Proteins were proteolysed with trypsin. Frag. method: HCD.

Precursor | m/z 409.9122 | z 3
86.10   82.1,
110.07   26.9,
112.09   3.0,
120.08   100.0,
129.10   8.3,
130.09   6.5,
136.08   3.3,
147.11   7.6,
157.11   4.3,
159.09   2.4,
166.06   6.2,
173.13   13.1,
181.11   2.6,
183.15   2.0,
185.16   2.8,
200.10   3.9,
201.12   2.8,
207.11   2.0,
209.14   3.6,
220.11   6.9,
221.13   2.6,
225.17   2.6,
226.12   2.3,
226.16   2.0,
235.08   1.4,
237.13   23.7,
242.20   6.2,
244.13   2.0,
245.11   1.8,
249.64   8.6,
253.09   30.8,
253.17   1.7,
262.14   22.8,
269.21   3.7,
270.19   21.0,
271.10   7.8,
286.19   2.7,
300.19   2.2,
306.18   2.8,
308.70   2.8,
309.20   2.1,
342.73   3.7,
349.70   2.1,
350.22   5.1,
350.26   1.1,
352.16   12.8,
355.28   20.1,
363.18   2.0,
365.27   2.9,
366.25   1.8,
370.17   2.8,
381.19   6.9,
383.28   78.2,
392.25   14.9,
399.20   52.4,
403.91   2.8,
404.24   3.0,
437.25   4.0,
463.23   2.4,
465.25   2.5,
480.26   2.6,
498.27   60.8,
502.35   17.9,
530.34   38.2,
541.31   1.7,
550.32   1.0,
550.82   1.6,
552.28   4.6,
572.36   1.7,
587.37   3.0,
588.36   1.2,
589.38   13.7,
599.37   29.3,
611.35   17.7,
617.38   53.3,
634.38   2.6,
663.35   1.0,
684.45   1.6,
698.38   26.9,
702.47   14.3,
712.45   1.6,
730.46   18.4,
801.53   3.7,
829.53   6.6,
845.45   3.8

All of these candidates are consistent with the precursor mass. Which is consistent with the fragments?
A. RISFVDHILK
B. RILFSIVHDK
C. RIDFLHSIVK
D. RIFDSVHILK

Answer: B

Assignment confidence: 0.99
Labelled peaks: 86.10 -> imm(L/I), 110.07 -> imm(H), 112.09 -> imm(R-17), 120.08 -> imm(F), 129.10 -> y1-18, 130.09 -> y1-17, 147.11 -> y1, 173.13 -> int(SI-28), 200.10 -> y3^2, 201.12 -> int(SI), 237.13 -> int(VH), 242.20 -> a2, 244.13 -> y2-18, 245.11 -> y2-17, 249.64 -> y4^2, 253.09 -> int(HD), 253.17 -> b2-17, 262.14 -> y2, 270.19 -> b2, 300.19 -> b5-18^2, 306.18 -> y5^2, 349.70 -> y6^2, 350.22 -> int(IVH), 352.16 -> int(VHD), 355.28 -> a3, 365.27 -> b3-18, 366.25 -> b3-17, 381.19 -> y3-18, 383.28 -> b3, 399.20 -> y3, 403.91 -> prec-18^3, 404.24 -> prec-18^3+i, 437.25 -> int(SIVH), 465.25 -> int(IVHD), 480.26 -> y4-18, 498.27 -> y4, 502.35 -> a4, 530.34 -> b4, 541.31 -> b9^2, 589.38 -> a5, 599.37 -> b5-18, 611.35 -> y5, 617.38 -> b5, 698.38 -> y6, 702.47 -> a6, 712.45 -> b6-18, 730.46 -> b6, 801.53 -> a7, 829.53 -> b7, 845.45 -> y7